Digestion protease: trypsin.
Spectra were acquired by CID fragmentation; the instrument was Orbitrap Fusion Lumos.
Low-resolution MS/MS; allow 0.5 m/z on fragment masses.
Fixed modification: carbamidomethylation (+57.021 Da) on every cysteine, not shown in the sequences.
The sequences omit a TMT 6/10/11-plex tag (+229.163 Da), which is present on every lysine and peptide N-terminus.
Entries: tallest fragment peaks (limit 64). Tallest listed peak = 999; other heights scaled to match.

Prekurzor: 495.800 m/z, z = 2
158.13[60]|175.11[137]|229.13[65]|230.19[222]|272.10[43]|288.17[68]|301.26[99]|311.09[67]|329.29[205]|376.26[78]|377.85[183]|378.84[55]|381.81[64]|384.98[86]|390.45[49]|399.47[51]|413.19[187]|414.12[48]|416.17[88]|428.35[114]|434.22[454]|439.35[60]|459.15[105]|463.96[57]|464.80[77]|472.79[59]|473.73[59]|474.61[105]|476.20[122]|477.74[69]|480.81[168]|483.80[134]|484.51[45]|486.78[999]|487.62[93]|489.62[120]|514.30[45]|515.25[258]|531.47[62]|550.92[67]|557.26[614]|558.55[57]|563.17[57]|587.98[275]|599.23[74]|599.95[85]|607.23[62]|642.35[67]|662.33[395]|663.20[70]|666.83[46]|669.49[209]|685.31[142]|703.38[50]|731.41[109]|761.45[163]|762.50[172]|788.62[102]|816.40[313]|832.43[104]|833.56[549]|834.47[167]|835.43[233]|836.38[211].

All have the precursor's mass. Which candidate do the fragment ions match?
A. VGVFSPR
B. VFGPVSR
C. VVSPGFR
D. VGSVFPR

Best fit: C
How many b and y ions does each candidate match? 5 for A, 6 for B, 10 for C and 6 for D.

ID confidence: confident
Labelled peaks: y1-NH3+ (158.13); y1+ (175.11); a1+ (301.26); b1+ (329.29); b2+ (428.35); y4-NH3+ (459.15); y4+ (476.20); parent-H2O++ (486.78); b3+ (515.25); y5+ (563.17); y6+ (662.33); y6+ 13C (663.20); b5+ (669.49); b6+ (816.40)